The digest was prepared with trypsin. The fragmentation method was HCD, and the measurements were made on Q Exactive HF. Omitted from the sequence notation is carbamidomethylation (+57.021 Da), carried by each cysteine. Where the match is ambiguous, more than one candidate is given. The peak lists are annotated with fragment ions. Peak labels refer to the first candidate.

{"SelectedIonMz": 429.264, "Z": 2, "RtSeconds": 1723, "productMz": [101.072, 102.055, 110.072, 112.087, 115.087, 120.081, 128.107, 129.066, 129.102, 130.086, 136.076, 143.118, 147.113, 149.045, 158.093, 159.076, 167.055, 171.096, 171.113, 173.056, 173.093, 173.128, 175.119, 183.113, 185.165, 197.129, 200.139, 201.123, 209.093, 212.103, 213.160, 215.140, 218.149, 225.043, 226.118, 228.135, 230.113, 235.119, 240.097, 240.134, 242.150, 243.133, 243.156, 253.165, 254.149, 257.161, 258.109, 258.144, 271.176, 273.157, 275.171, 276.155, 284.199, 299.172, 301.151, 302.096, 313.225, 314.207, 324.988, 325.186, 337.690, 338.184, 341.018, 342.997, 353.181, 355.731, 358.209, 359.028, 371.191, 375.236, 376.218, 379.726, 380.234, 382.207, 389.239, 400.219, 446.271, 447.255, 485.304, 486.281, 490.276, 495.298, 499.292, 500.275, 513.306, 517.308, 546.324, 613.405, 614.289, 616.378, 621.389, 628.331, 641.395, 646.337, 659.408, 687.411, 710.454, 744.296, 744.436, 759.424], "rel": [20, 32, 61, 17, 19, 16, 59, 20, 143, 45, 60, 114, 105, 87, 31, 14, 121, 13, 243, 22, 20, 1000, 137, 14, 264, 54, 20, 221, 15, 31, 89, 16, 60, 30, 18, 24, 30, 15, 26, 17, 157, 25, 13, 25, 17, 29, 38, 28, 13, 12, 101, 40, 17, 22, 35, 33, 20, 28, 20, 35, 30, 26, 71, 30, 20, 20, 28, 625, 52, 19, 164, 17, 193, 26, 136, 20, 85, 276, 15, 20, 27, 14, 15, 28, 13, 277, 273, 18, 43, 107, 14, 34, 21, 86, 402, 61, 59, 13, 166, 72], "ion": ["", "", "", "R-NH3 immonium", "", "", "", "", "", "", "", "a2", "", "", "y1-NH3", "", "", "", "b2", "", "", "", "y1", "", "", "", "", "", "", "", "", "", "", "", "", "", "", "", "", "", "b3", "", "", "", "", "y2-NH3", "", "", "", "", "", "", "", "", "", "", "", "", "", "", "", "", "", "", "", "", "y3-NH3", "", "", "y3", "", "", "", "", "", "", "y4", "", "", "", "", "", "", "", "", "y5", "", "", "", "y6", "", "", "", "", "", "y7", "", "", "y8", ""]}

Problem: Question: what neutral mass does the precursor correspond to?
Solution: Take the m/z, subtract 1.00728, multiply what remains by 2, and you get 856.513 Da.

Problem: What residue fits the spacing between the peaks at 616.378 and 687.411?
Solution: Peak-to-peak difference 71.033; matches alanine (A), residue mass 71.037.

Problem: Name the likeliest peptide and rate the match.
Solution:
  LGAVAATVR: 99%

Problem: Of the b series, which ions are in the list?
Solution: b2 and b3.

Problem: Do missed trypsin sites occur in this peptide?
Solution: Zero.

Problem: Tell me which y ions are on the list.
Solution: y1, y3, y4, y5, y6, y7 and y8.